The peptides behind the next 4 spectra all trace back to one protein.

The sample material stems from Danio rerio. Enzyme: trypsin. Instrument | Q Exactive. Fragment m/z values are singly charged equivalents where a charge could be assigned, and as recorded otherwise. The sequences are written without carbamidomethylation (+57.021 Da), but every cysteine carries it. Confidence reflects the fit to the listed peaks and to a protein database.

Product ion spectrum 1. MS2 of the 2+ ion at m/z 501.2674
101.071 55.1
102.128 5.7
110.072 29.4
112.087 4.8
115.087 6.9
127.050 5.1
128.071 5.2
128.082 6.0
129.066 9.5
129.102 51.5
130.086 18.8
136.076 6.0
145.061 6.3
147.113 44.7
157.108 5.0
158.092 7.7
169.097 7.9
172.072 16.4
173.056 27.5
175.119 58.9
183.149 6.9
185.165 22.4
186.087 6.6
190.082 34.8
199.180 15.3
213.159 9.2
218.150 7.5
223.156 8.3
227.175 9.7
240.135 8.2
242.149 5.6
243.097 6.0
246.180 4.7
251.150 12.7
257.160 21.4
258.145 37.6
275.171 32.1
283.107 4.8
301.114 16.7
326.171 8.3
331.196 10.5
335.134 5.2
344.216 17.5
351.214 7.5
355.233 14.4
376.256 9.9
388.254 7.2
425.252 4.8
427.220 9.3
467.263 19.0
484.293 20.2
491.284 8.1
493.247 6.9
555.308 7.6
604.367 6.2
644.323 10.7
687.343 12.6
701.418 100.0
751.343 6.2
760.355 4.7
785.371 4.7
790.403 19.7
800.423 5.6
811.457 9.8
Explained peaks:
  101.071 imm(Q)
  129.102 y1-H2O
  130.086 y1-NH3
  145.061 a2
  147.113 y1
  173.056 b2
  283.107 b3-H2O
  301.114 b3
  326.171 PID internal
  351.214 y6^2+
  376.256 y3
  427.220 PIDT internal
  491.284 y4
  604.367 y5
  701.418 y6
Assignment: DGQPIDTKK, probability 99%

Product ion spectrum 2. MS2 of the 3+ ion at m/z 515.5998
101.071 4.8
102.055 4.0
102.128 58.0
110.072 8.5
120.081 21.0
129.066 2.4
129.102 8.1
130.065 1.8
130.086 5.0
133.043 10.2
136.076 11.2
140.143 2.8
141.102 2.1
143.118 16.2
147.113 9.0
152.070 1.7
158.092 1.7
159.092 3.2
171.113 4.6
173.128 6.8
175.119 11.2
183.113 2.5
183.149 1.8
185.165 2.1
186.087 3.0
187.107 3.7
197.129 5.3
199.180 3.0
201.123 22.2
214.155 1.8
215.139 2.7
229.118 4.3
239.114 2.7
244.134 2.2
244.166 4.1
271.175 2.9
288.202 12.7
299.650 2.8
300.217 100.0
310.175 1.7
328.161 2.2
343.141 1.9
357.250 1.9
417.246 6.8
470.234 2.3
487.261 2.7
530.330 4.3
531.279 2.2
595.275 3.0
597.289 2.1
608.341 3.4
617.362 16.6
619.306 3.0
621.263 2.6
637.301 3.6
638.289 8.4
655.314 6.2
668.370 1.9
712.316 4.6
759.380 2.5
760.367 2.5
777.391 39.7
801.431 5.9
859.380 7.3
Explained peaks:
  101.071 a1
  102.055 imm(E)
  133.043 imm(C(cam))
  158.092 y1-NH3
  175.119 y1
  214.155 a2
  271.175 y2-NH3
  288.202 y2
  417.246 y3
  470.234 b4
  530.330 y4
  617.362 y5
  637.301 b6-H2O
  638.289 b6-NH3
  655.314 b6
  759.380 y6-H2O
  760.367 y6-NH3
  777.391 y6
Assignment: QINNQGICSLEIR, probability 99%

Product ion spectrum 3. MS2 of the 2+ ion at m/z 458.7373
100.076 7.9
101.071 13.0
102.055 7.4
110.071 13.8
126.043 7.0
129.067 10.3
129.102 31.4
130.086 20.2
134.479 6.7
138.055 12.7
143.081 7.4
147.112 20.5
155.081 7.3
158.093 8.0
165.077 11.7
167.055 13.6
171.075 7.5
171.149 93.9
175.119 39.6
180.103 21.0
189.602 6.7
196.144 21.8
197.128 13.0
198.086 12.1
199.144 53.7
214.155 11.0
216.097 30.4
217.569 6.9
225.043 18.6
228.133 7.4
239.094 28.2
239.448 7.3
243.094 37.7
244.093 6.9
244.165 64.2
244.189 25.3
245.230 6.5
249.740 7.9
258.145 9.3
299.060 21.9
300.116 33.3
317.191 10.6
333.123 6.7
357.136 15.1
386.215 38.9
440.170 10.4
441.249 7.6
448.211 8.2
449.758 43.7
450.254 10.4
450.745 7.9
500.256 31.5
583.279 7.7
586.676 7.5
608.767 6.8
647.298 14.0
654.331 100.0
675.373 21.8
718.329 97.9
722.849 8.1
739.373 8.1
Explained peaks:
  158.093 y1-NH3
  171.149 a2
  175.119 y1
  199.144 b2
  333.123 AM[Oxidation]N internal
  386.215 y4
  500.256 y5
  647.298 y6
  654.331 y7-CH4SO
  718.329 y7
Assignment: VVAM[Oxidation]NPGGR, probability 99%

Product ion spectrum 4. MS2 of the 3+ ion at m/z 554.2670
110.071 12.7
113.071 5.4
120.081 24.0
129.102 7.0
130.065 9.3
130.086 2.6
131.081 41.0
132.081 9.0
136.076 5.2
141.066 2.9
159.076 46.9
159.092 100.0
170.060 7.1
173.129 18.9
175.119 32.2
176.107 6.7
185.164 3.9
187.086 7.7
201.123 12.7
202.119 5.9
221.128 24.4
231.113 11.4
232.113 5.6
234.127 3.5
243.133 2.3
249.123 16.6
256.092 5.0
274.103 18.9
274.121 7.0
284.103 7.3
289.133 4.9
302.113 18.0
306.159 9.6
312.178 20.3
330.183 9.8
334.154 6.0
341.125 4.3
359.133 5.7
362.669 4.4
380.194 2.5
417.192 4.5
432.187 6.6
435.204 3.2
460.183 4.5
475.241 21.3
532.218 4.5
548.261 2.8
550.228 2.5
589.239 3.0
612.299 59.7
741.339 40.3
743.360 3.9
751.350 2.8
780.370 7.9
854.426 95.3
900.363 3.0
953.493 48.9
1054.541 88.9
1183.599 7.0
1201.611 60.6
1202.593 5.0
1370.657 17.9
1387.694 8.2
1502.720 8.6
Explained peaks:
  110.071 imm(H)
  120.081 imm(F)
  131.081 a2
  136.076 imm(Y)
  141.066 b2-H2O
  159.076 b2
  159.092 imm(W)
  173.129 TV-CO internal
  175.119 y1
  201.123 TV internal
  221.128 FT-CO internal
  231.113 FT-H2O internal
  243.133 LE internal
  249.123 FT internal
  256.092 b3-H2O
  274.103 b3
  274.121 DW-CO internal
  302.113 DW internal
  306.159 WF-CO internal
  312.178 y2
  334.154 WF internal
  359.133 GDW internal
  380.194 LEH internal
  417.192 WFT-H2O internal
  432.187 a4
  435.204 WFT internal
  460.183 b4
  475.241 y3
  548.261 precursor-H2O^3+
  550.228 DWFT internal
  589.239 b5-H2O
  612.299 y4
  741.339 y5
  780.370 y12^2+
  854.426 y6
  953.493 y7
  1054.541 y8
  1183.599 y9-H2O
  1201.611 y9
  1370.657 y10-NH3
  1387.694 y10
  1502.720 y11
Assignment: TGDWFTVLEHYHR, probability 99%

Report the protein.
Myosin-binding protein H (mybphb, A6H8Q3).

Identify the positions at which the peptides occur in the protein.
VVAMNPGGR (192-200), DGQPIDTKK (258-266), TGDWFTVLEHYHR (357-369), QINNQGICSLEIR (477-489).

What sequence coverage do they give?
Coverage: 44 of 529 residues, 8%.